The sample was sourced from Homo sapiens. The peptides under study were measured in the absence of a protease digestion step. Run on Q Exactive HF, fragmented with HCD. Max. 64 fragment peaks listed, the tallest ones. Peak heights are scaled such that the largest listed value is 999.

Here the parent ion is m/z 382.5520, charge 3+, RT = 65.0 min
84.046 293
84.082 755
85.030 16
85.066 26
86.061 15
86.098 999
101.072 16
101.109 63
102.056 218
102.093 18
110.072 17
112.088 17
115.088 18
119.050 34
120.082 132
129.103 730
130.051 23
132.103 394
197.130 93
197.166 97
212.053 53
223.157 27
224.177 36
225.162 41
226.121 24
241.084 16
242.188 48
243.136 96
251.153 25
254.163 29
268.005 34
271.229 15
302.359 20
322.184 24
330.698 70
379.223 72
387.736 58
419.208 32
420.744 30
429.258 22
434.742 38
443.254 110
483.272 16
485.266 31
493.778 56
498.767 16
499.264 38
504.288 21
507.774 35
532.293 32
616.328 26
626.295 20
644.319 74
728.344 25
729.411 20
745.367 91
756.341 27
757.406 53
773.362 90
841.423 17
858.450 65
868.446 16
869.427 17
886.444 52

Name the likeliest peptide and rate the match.
KLFDRPQEL (very strong)

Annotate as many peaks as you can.
y1 at 132.103, b2 at 242.188, b4 at 504.288, b5(2+) at 330.698, b6(2+) at 379.223, b7(2+) at 443.254, b8(2+) at 507.774, y2-H2O at 243.136, y7-H2O at 886.444, b2-H2O at 224.177, b2-NH3 at 225.162, b5-NH3(2+) at 322.184, b7-NH3(2+) at 434.742, b8-H2O(2+) at 498.767, b8-NH3(2+) at 499.264, a1 at 101.109, FDR internal at 419.208, LFDR internal at 532.293, imm(E-H2O) at 84.046, imm(K-NH3) at 84.082, imm(L/I) at 86.098, imm(Q) at 101.072, imm(E) at 102.056, imm(R-NH3) at 112.088, imm(F) at 120.082